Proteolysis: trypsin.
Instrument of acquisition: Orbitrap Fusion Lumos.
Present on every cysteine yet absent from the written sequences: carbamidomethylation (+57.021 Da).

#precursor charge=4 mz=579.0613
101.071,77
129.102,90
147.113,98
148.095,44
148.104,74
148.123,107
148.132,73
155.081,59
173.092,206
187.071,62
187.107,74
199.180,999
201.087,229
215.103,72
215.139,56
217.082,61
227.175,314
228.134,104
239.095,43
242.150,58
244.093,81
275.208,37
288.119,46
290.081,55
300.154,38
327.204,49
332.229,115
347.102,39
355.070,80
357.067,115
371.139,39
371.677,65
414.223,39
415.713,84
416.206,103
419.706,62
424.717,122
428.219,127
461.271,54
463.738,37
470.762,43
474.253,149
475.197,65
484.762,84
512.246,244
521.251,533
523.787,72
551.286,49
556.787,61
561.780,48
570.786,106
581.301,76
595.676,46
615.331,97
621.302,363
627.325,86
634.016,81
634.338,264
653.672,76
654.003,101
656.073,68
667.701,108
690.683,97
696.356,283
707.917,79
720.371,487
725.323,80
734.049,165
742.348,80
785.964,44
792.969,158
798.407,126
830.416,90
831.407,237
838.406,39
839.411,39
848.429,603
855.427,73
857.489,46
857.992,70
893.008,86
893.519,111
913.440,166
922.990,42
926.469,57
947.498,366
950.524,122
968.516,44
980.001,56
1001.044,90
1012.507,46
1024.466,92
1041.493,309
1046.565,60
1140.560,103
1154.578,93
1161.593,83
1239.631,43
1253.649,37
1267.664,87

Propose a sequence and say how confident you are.
- LLQDVRQDLADVVQVCEGKK (prob. 0.99)

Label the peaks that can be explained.
imm Q 101.071, y1-H2O 129.102, y1 147.113, internal AD 187.071, internal DV-CO 187.107, a2 199.180, internal DV 215.103, b2 227.175, internal VQ 228.134, internal LQ 242.150, internal QD 244.093, y2 275.208, internal CE 290.081, internal DLA 300.154, internal VVQ 327.204, y3 332.229, internal CEG 347.102, y7-H2O 2+ 415.713, y7-NH3 2+ 416.206, y7 2+ 424.717, y4 461.271, y8 2+ 474.253, internal CEGK 475.197, b8 2+ 484.762, y9 2+ 523.787, y10 2+ 581.301, y16 3+ 615.331, y5 621.302, b11 2+ 634.338, y17 3+ 653.672, y17 3+ isotope 654.003, y18 3+ 696.356, y6 720.371, y19 3+ 734.049, y7-H2O 830.416, y7-NH3 831.407, y7 848.429, y8 947.498, b8 968.516, y17 2+ 980.001, y9 1046.565, y10 1161.593, b11 1267.664